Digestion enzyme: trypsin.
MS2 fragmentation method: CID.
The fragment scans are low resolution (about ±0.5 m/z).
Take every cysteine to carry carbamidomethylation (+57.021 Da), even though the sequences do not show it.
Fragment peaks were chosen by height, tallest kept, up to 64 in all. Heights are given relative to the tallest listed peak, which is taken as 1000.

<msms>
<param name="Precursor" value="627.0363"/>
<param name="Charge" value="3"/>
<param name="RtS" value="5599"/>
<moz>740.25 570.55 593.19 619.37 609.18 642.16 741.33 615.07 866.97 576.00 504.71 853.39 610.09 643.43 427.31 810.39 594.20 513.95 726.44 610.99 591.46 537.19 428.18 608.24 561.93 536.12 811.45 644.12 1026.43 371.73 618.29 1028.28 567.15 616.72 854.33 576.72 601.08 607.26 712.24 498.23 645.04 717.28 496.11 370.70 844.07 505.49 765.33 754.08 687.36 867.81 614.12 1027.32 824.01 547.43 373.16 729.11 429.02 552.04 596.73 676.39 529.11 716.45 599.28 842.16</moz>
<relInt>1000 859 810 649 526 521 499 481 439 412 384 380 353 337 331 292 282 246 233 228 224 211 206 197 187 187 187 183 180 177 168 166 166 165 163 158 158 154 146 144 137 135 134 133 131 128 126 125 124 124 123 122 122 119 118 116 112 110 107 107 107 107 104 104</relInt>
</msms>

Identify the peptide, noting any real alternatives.
1. ITNVTLSPSIIFGYLLK - 0.99

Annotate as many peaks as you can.
| m/z | ion |
|---|---|
| 370.70 | y6^2 |
| 373.16 | y3 |
| 427.31 | y7^2 |
| 504.71 | b10-H2O^2 |
| 529.11 | b5 |
| 536.12 | y4 |
| 570.55 | b11^2 |
| 576.00 | y10^2 |
| 593.19 | y5 |
| 594.20 | y5 M+1 |
| 619.37 | y11^2 |
| 642.16 | b6 |
| 712.24 | b7-NH3 |
| 726.44 | y13^2 |
| 740.25 | y6 |
| 741.33 | y6 M+1 |
| 810.39 | b15^2 |
| 853.39 | y7 |
| 854.33 | y7 M+1 |
| 866.97 | b16^2 |
| 1026.43 | b10 |
| 1027.32 | b10 M+1 |

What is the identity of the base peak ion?
What appears at m/z 740.25 is y6, namely the last 6 residues (FGYLLK), charge 1+.

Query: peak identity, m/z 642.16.
m/z 642.16 is labelled b6, which refers to the first 6 residues (ITNVTL), charge 1+.